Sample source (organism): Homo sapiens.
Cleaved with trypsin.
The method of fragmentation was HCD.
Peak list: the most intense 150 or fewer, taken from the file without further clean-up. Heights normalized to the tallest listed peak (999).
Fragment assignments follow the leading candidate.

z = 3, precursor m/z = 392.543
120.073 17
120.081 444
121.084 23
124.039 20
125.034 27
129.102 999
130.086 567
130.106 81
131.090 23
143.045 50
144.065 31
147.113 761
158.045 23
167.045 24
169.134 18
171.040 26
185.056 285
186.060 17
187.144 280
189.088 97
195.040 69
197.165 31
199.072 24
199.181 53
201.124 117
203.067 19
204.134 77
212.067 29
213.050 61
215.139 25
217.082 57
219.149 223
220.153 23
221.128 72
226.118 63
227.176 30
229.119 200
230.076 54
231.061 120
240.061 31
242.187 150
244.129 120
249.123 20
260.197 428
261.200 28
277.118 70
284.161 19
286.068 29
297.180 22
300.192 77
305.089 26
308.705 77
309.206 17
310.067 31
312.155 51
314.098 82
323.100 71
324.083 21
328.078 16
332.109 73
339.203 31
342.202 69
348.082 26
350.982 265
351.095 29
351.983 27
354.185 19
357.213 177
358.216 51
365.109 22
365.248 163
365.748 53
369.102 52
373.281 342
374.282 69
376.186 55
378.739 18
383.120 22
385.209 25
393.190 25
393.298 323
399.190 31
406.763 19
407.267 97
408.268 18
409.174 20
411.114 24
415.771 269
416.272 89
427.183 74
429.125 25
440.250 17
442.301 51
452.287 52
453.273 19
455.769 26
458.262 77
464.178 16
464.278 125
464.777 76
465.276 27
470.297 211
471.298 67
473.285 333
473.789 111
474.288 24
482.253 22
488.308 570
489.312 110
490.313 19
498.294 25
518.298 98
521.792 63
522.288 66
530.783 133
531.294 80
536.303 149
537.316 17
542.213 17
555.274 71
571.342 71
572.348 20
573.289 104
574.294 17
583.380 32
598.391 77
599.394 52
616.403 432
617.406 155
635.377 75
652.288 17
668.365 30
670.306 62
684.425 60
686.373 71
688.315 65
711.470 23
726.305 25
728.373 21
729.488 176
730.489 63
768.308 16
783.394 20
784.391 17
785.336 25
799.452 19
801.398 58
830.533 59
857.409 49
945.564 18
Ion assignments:
  147.113 y1+
  260.197 y2+
  373.281 y3+
  187.144 y3++
  488.308 y4+
  616.403 y5+
  308.705 y5++
  729.488 y6+
  365.248 y6++
  830.533 y7+
  415.771 y7++
  945.564 y8+
  473.285 y8++
  231.061 b2+
  688.315 b6+
  129.102 y1-H2O+
  130.086 y1-NH3+
  242.187 y2-H2O+
  470.297 y4-H2O+
  598.391 y5-H2O+
  300.192 y5-NH3++
  711.470 y6-H2O+
  406.763 y7-H2O++
  464.278 y8-H2O++
  521.792 y9-H2O++
  522.288 y9-NH3++
  213.050 b2-H2O+
  328.078 b3-H2O+
  429.125 b4-H2O+
  542.213 b5-H2O+
  670.306 b6-H2O+
  785.336 b7-H2O+
  203.067 a2+
  189.088 internal DT-CO
  199.072 internal DT-H2O
  199.181 internal LL-CO
  201.124 internal DL-CO
  215.139 internal TL
  217.082 internal DT
  227.176 internal LL
  229.119 internal DL
  244.129 internal KD
  314.098 internal N[Deamidated]DT-H2O
  332.109 internal N[Deamidated]DT
  342.202 internal DLL
  357.213 internal LKD
  458.262 internal DTLK
  130.106 y1-H2O+ M+1
  131.090 y1-NH3+ M+1
  261.200 y2+ M+1
  309.206 y5++ M+1
  358.216 internal LKD M+1
  365.748 y6++ M+1
  374.282 y3+ M+1
  416.272 y7++ M+1
  464.777 y8-H2O++ M+1
  465.276 y8-H2O++ M+2
  471.298 y4-H2O+ M+1
  473.789 y8++ M+1
  474.288 y8++ M+2
  489.312 y4+ M+1
  490.313 y4+ M+2
  599.394 y5-H2O+ M+1
  617.406 y5+ M+1
  730.489 y6+ M+1
First choice: DN[Deamidated]DTLKDLLK
Certainty: 0.99
Modifications: deamidation on N2; Chemical formula: C50H86N12O20; Theoretical neutral mass: 1174.6081 Da; Intensity explained: 66%; Cleavages seen: 8 of 9; Protein match: Golgi reassembly-stacking protein 2 (GORASP2, Q9H8Y8); Protein positions: 51-60; Species: Homo sapiens; Measured neutral mass: 1174.607 Da; Residues whose order the peaks leave open: D1-N2